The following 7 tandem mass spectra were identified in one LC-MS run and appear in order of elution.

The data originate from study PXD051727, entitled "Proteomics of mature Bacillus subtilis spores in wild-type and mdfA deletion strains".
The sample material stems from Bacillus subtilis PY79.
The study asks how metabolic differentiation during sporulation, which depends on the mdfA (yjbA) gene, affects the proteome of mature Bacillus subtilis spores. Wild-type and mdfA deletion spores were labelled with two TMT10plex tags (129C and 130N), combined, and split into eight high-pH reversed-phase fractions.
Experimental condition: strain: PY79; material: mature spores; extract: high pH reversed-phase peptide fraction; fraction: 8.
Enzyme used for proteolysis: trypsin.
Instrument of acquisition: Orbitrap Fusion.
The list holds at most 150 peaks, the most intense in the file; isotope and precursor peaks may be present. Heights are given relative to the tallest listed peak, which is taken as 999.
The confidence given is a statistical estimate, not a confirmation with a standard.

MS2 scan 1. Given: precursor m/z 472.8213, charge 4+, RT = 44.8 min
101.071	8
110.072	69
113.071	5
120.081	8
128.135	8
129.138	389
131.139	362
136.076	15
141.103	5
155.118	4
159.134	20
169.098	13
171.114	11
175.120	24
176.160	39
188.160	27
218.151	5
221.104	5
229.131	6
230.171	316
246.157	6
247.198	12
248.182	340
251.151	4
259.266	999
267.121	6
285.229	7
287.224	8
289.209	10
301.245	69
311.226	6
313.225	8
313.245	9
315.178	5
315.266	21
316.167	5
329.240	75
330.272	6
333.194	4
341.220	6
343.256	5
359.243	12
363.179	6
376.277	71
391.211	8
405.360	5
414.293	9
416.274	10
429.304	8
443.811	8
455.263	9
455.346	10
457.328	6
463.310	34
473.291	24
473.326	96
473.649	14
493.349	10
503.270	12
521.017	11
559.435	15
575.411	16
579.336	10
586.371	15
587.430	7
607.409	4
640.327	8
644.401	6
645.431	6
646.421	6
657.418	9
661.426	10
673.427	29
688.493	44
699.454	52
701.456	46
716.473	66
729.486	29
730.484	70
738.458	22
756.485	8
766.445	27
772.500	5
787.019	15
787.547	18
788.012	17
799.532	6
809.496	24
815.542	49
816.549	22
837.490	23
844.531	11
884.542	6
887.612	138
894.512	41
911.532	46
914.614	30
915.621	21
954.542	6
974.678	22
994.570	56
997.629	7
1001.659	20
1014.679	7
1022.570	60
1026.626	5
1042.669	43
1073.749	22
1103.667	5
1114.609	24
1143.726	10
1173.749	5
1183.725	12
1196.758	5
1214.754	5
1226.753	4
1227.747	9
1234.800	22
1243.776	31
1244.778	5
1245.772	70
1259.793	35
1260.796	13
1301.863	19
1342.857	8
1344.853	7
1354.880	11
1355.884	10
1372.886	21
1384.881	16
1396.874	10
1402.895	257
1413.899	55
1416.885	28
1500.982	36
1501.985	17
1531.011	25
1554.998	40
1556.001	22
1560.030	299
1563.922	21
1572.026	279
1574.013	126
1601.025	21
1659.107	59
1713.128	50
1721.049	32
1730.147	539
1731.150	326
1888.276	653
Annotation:
* 101.071 = Imm-Q
* 128.135 = reporter
* 129.138 = reporter
* 131.139 = reporter
* 230.171 = whole tag
* 376.277 = y1
* 559.435 = a1
* 587.430 = b1
* 716.473 = b2
* 787.547 = a3
* 815.542 = b3
* 816.549 = b3 isotope
* 914.614 = b4
* 915.621 = b4 isotope
* 974.678 = y4
* 1014.679 = a5
* 1042.669 = b5
* 1073.749 = y5
* 1301.863 = y7
* 1888.276 = prec
Candidate sequences: {"[TMT6plex]-K[TMT6plex]EVVQLK[TMT6plex]K[TMT6plex]": "good"}
Organism: Bacillus subtilis

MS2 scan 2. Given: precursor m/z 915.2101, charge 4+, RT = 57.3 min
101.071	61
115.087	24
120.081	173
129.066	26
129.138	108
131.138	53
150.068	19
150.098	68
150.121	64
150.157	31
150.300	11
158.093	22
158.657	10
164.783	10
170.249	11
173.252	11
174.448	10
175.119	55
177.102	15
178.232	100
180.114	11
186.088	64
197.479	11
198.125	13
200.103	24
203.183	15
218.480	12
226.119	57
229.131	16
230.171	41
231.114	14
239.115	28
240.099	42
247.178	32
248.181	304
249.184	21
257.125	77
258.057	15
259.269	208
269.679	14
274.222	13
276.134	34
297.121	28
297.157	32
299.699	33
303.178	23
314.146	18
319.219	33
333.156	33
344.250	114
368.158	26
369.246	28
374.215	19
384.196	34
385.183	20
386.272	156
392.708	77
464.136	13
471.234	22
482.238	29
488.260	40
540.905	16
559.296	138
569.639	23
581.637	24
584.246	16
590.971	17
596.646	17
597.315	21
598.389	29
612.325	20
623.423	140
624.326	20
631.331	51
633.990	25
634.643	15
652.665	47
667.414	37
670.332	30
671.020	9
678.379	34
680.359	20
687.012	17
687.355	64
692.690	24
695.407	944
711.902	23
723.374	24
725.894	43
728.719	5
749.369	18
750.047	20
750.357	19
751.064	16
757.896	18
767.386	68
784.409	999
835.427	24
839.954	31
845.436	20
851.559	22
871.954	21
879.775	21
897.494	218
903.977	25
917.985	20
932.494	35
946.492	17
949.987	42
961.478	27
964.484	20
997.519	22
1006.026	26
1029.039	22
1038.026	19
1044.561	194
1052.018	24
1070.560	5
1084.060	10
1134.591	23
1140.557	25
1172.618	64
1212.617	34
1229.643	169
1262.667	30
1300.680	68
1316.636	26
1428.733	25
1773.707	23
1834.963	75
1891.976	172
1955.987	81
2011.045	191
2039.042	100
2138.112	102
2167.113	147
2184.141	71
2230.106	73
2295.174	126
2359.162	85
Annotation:
* 101.071 = Imm-Q
* 120.081 = Imm-F
* 129.138 = reporter
* 131.138 = reporter
* 158.093 = y1-NH3
* 175.119 = y1
* 200.103 = internal AGA
* 229.131 = y2-NH3
* 230.171 = whole tag
* 257.125 = internal GAQ
* 276.134 = internal FGA
* 297.157 = internal PQA
* 303.178 = y3
* 314.146 = internal QQG
* 333.156 = internal QGF
* 374.215 = y4
* 384.196 = y8-NH3 2+
* 385.183 = internal QQQ
* 386.272 = b1
* 392.708 = y8 2+
* 471.234 = y5-NH3
* 482.238 = internal PQANA
* 488.260 = y5
* 559.296 = y6
* 670.332 = y7-NH3
* 687.355 = y7
* 767.386 = y8-NH3
* 784.409 = y8
* 897.494 = y9
* 1044.561 = y10
* 1172.618 = y11
* 1212.617 = y12-NH3
* 1229.643 = y12
* 1300.680 = y13
* 1428.733 = y14
* 2230.106 = b18
Candidate sequences: {"[TMT6plex]-RPPNM[Oxidation]RGPSFGAQQQGFQQAGQFLPQANAGAR": "good"}
Organism: Bacillus subtilis

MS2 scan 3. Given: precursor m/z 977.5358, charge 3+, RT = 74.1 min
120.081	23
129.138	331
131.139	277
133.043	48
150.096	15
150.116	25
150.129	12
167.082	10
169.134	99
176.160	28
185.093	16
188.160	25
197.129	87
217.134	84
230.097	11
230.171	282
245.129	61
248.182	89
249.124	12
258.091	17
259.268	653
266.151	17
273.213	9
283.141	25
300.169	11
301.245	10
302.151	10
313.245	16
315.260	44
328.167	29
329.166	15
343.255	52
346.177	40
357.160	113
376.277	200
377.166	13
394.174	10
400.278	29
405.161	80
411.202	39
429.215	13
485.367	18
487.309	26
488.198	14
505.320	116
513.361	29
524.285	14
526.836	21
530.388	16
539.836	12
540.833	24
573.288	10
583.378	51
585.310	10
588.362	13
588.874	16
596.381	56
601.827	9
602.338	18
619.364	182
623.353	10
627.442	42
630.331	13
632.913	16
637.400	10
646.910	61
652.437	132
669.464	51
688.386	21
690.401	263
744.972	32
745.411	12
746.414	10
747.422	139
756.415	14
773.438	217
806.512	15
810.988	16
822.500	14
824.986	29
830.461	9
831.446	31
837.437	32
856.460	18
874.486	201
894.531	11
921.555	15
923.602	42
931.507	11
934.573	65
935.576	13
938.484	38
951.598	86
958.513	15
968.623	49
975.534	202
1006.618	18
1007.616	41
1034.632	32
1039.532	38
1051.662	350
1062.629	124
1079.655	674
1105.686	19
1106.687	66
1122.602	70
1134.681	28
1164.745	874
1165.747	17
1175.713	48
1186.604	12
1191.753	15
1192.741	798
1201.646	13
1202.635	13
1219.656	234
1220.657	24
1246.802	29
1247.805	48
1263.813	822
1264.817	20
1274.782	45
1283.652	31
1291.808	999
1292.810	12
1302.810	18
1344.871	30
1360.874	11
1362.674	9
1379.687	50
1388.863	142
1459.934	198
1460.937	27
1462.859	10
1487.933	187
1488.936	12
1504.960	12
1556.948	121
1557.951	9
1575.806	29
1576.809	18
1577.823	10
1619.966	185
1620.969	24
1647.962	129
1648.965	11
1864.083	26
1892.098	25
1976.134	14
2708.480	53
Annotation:
* 120.081 = Imm-F
* 129.138 = reporter
* 131.139 = reporter
* 133.043 = Imm-C(cam)
* 169.134 = internal VP-CO
* 197.129 = internal VP
* 217.134 = internal PF-CO
* 230.097 = internal C[Carbamidomethyl]P-CO
* 230.171 = whole tag
* 245.129 = internal PF
* 249.124 = internal FT
* 258.091 = internal C[Carbamidomethyl]P
* 283.141 = internal PGQ
* 315.260 = a1
* 328.167 = internal PFT-H2O
* 343.255 = b1
* 346.177 = internal PFT
* 357.160 = internal PVC[Carbamidomethyl]
* 376.277 = y1
* 400.278 = b2
* 405.161 = internal C[Carbamidomethyl]PF
* 411.202 = internal PGQQ
* 485.367 = a3
* 487.309 = y2-H2O
* 505.320 = y2
* 513.361 = b3
* 524.285 = internal PGQQI
* 588.362 = b9-NH3 2+
* 602.338 = y3-NH3
* 619.364 = y3
* 623.353 = internal PGQQIV
* 637.400 = b10-H2O 2+
* 652.437 = b4-NH3
* 669.464 = b4
* 690.401 = y4
* 773.438 = y5-CH4SO
* 806.512 = b6-NH3
* 837.437 = y5
* 874.486 = y6-CH4SO
* 923.602 = a7
* 934.573 = b7-NH3
* 935.576 = b7-NH3 isotope
* 938.484 = y6
* 951.598 = b7
* 975.534 = y7-CH4SO
* 1039.532 = y7
* 1051.662 = a8
* 1062.629 = b8-NH3
* 1079.655 = b8
* 1122.602 = y8-CH4SO
* 1164.745 = a9
* 1165.747 = a9 isotope
* 1175.713 = b9-NH3
* 1186.604 = y8
* 1192.741 = b9
* 1219.656 = y9-CH4SO
* 1220.657 = y9-CH4SO isotope
* 1263.813 = a10
* 1264.817 = a10 isotope
* 1274.782 = b10-NH3
* 1283.652 = y9
* 1291.808 = b10
* 1292.810 = b10 isotope
* 1360.874 = a11
* 1379.687 = y10-CH4SO
* 1388.863 = b11
* 1459.934 = a12
* 1460.937 = a12 isotope
* 1487.933 = b12
* 1488.936 = b12 isotope
* 1575.806 = y12-CH4SO
* 1576.809 = y12-CH4SO isotope
* 1577.823 = y12-CH4SO 2nd isotope
* 1619.966 = a13
* 1620.969 = a13 isotope
* 1647.962 = b13
* 1648.965 = b13 isotope
* 1864.083 = a15
* 1892.098 = b15
Candidate sequences: {"[TMT6plex]-IGIRPGQQIVPVC[Carbamidomethyl]PFTTM[Oxidation]ANEK[TMT6plex]": "firm"}
Organism: Bacillus subtilis

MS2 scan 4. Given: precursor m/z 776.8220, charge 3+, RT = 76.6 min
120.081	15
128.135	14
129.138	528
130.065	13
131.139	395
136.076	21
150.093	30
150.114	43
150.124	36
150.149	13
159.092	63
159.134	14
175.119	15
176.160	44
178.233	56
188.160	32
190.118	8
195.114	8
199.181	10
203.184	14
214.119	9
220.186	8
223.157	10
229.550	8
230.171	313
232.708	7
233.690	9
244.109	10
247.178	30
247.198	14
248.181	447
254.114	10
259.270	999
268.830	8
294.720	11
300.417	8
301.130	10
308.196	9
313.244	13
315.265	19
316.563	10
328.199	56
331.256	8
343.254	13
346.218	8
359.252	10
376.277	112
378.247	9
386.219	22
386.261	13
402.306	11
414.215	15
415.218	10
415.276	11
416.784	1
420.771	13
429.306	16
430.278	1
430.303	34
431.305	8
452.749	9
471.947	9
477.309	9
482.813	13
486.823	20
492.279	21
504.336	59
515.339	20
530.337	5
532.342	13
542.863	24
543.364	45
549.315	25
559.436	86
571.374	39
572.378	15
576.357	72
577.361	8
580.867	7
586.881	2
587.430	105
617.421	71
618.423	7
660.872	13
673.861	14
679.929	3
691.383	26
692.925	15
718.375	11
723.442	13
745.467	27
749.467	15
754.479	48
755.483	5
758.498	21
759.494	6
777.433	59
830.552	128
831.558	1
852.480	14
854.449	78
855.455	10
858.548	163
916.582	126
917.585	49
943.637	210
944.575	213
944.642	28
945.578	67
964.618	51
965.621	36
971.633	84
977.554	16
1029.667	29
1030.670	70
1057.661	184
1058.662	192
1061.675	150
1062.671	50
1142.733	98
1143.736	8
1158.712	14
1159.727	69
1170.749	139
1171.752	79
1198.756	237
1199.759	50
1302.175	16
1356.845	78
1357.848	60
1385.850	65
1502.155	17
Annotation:
* 128.135 = reporter
* 129.138 = reporter
* 131.139 = reporter
* 159.092 = Imm-W
* 230.171 = whole tag
* 359.252 = y1-NH3
* 376.277 = y1
* 482.813 = y6 2+
* 504.336 = y2
* 617.421 = y3
* 618.423 = y3 isotope
* 754.479 = y4
* 755.483 = y4 isotope
* 758.498 = b3
* 759.494 = b3 isotope
* 916.582 = a4
* 917.585 = a4 isotope
* 944.575 = b4
* 945.578 = b4 isotope
* 964.618 = y6
* 965.621 = y6 isotope
* 1029.667 = a5
* 1057.661 = b5
* 1058.662 = b5 isotope
* 1061.675 = y7
* 1062.671 = y7 isotope
* 1170.749 = b6
* 1171.752 = b6 isotope
Candidate sequences: {"[TMT6plex]-NK[TMT6plex]GWLIPPPLHLQK[TMT6plex]": "firm"}
Organism: Bacillus subtilis

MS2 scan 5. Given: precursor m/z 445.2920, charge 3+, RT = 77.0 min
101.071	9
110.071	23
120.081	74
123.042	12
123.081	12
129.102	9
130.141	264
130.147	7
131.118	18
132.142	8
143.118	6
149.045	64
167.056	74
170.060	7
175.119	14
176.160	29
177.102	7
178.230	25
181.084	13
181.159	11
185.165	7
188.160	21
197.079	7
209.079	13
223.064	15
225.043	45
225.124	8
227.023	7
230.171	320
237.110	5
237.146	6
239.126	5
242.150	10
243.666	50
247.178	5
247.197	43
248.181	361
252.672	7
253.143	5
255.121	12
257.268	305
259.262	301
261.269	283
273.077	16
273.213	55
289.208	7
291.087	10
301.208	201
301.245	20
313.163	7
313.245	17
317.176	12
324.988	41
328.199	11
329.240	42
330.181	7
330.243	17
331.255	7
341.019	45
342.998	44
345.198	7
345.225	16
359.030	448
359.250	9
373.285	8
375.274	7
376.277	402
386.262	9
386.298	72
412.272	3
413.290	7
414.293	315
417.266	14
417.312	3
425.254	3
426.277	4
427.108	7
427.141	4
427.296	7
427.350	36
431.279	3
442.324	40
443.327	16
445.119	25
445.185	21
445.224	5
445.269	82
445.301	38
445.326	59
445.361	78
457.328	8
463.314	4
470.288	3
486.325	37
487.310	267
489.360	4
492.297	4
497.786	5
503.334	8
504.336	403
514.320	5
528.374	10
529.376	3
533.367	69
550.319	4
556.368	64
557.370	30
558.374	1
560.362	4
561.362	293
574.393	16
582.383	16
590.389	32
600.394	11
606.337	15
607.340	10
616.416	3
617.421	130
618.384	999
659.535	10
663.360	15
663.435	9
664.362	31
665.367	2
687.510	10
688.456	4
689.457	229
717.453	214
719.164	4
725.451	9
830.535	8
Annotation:
* 101.071 = Imm-Q
* 120.081 = Imm-F
* 130.141 = reporter
* 130.147 = reporter
* 230.171 = whole tag
* 242.150 = internal LQ
* 252.672 = y2 2+
* 273.213 = a1
* 301.208 = b1
* 345.225 = y7 3+
* 359.250 = y1-NH3
* 376.277 = y1
* 386.298 = a2
* 414.293 = b2
* 486.325 = y2-H2O
* 487.310 = y2-NH3
* 504.336 = y2
* 533.367 = a3
* 561.362 = b3
* 590.389 = a4
* 600.394 = y3-NH3
* 617.421 = y3
* 618.384 = b4
* 689.457 = a5
* 717.453 = b5
* 830.535 = b6
Candidate sequences: {"[TMT6plex]-ALFGVLQK[TMT6plex]": "firm"}
Organism: Bacillus subtilis

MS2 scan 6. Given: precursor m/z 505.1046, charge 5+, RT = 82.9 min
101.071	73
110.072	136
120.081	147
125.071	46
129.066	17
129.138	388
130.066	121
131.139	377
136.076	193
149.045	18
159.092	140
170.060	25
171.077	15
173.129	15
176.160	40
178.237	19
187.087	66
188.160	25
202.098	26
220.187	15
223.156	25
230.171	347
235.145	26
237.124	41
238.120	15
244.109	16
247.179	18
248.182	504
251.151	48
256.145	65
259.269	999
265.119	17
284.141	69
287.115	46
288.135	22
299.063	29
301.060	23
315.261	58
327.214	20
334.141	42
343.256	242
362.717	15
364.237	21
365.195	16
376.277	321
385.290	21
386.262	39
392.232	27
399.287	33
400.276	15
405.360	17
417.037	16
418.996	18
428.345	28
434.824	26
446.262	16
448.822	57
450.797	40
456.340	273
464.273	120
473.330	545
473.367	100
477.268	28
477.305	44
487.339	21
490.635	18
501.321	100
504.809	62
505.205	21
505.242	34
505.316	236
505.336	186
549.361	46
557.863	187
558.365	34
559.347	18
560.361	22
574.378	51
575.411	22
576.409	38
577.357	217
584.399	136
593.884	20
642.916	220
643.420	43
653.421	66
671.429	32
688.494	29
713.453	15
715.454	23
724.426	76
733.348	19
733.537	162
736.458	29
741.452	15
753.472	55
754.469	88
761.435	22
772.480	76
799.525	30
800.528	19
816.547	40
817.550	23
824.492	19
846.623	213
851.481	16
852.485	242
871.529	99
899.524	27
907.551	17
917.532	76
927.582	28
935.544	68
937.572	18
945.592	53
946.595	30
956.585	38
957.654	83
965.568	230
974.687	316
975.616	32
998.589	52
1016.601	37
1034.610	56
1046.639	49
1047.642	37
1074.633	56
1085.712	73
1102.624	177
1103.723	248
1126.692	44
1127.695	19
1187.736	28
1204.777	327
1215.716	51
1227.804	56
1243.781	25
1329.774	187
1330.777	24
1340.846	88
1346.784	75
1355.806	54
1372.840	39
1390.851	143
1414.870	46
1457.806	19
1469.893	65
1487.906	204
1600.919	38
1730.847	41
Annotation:
* 101.071 = Imm-Q
* 129.138 = reporter
* 131.139 = reporter
* 136.076 = Imm-Y
* 159.092 = Imm-W
* 230.171 = whole tag
* 315.261 = a1
* 343.256 = b1
* 376.277 = y1
* 428.345 = a2
* 456.340 = b2
* 584.399 = b3
* 593.884 = y6-H2O 2+
* 653.421 = b4-H2O
* 671.429 = b4
* 733.537 = y2
* 754.469 = b5-H2O
* 772.480 = b5
* 846.623 = y3
* 907.551 = a6
* 917.532 = b6-H2O
* 935.544 = b6
* 957.654 = y4-NH3
* 974.687 = y4
* 1016.601 = b7-H2O
* 1034.610 = b7
* 1085.712 = y5-H2O
* 1103.723 = y5
* 1187.736 = y6-NH3
* 1204.777 = y6
* 1372.840 = y7-H2O
* 1390.851 = y7
* 1469.893 = y8-H2O
* 1487.906 = y8
Candidate sequences: {"[TMT6plex]-LLQSTYVPWTEQLK[TMT6plex]K[TMT6plex]": "firm"}
Organism: Bacillus subtilis
Probable co-eluting peptide: [TMT6plex]-FSLFQIHLNQSPK[TMT6plex] (4+), giving b2 464.273, y2 473.330, y3 560.361, b3 577.357, b4 724.426, b5 852.485, b6 965.568, b7 1102.624, b8 1215.716

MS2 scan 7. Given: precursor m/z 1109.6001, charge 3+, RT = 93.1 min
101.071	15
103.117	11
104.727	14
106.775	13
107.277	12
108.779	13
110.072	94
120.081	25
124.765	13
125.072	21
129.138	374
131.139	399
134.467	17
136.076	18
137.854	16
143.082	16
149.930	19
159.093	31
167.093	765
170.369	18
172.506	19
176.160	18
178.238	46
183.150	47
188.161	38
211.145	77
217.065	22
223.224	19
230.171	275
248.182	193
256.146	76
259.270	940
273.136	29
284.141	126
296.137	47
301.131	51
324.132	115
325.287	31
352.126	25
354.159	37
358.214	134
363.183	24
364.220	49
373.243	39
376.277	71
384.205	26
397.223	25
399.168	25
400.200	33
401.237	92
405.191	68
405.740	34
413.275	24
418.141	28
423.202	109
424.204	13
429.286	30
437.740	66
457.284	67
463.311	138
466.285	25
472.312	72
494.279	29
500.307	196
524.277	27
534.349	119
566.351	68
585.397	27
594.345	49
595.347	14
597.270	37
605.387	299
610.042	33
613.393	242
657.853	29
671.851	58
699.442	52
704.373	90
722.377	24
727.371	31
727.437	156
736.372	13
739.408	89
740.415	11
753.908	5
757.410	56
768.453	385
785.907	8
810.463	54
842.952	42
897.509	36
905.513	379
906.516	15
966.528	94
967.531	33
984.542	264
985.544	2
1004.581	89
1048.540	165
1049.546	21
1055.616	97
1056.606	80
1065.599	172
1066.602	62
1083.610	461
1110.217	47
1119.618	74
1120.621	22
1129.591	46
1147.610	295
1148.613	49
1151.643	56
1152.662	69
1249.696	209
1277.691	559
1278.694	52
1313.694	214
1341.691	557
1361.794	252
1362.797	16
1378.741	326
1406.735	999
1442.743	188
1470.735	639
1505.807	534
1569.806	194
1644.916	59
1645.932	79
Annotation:
* 110.072 = Imm-H
* 120.081 = Imm-F
* 129.138 = reporter
* 131.139 = reporter
* 136.076 = Imm-Y
* 159.093 = Imm-W
* 230.171 = whole tag
* 358.214 = internal PLF
* 373.243 = a2
* 376.277 = y1
* 384.205 = internal FVH
* 400.200 = internal VHY
* 401.237 = b2
* 457.284 = internal PLFV
* 463.311 = y2
* 472.312 = a3
* 494.279 = y7-NH3 2+
* 500.307 = b3
* 534.349 = y3
* 585.397 = a4
* 594.345 = internal PLFVH
* 595.347 = internal PLFVH isotope
* 605.387 = y4
* 613.393 = b4
* 699.442 = a5
* 727.437 = b5
* 740.415 = internal PWPLFV
* 757.410 = internal PLFVHY
* 768.453 = y5
* 897.509 = b7-CH4SO
* 905.513 = y6
* 906.516 = y6 isotope
* 984.542 = b8-CH4SO
* 985.544 = b8-CH4SO isotope
* 1004.581 = y7
* 1048.540 = b8
* 1049.546 = b8 isotope
* 1083.610 = b9-CH4SO
* 1119.618 = a9
* 1120.621 = a9 isotope
* 1129.591 = b9-H2O
* 1147.610 = b9
* 1148.613 = b9 isotope
* 1151.643 = y8
* 1361.794 = y10
* 1362.797 = y10 isotope
* 1505.807 = b12-CH4SO
* 1569.806 = b12
* 1644.916 = y12
* 1645.932 = y12 isotope
Candidate sequences: {"[TMT6plex]-GNVINM[Oxidation]SSVHERIPWPLFVHYAASK[TMT6plex]": "firm"}
Organism: Bacillus subtilis